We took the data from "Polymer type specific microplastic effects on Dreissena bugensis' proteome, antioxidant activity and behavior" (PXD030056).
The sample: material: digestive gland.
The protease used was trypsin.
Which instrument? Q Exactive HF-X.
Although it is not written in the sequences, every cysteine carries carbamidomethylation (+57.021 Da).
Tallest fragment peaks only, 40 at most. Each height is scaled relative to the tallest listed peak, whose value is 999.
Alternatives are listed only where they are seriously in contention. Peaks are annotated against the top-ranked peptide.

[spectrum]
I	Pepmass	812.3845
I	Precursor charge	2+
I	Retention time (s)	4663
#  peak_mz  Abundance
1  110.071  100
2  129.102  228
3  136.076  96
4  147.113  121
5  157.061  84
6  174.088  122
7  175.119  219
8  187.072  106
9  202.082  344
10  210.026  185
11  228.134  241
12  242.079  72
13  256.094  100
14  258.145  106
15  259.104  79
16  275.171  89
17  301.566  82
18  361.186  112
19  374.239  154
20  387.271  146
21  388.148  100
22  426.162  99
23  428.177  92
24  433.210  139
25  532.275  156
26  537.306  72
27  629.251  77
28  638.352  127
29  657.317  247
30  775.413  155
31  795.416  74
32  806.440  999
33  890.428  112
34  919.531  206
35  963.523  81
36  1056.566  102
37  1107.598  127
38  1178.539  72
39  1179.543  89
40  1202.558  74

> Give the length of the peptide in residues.
15 amino acid residues.

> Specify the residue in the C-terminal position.
Lysine (K)

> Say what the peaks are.
147.113 → y1 +K
275.171 → y2 +Q
374.239 → y3 +V
537.306 → y4 +Y
638.352 → y5 +T
806.440 → y7 +PA
919.531 → y8 +I
1107.598 → y10 +GM
202.082 → b2 +NS
259.104 → b3 +G
388.148 → b4 +E
129.102 → y1-H2O
258.145 → y2-NH3
242.079 → b3-NH3
174.088 → a2
187.072 → internal GE
228.134 → internal VQ
433.210 → internal PATY
532.275 → internal PATYV
136.076 → imm. Y

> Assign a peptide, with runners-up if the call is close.
NSGEEGMIPATYVQK (prob. 0.99)

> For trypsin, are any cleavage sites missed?
The peptide contains none.